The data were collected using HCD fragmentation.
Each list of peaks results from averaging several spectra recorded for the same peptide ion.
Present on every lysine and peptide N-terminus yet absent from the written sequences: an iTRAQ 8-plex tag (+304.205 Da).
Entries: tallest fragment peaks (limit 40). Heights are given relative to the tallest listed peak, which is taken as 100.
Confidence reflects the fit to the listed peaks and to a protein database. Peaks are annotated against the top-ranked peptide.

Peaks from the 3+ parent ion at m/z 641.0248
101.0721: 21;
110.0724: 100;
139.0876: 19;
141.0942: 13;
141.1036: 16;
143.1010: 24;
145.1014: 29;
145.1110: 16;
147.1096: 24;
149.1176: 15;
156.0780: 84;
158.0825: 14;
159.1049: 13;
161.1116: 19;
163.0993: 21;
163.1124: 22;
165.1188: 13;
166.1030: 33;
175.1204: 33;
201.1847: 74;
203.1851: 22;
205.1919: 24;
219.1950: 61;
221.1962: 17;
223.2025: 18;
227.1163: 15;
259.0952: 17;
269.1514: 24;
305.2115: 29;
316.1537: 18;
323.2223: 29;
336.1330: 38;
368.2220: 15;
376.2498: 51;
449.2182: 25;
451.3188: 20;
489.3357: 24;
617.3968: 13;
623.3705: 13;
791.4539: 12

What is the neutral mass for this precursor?
That works out to 1920.053 Da: (m/z − 1.00728) × 3.

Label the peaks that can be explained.
101.0721 [Q immonium]; 110.0724 [H immonium]; 156.0780 [y1]; 227.1163 [y2]; 305.2115 [tag ion]; 376.2498 [b1]; 489.3357 [b2]; 617.3968 [b3]; 791.4539 [b5]

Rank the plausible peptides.
ALQSSINEDKAH, probability 99%

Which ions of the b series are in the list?
b1, b2, b3 and b5.

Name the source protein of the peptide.
UPF0352 protein YejL (yejL, P0AD24), residues 64 to 75.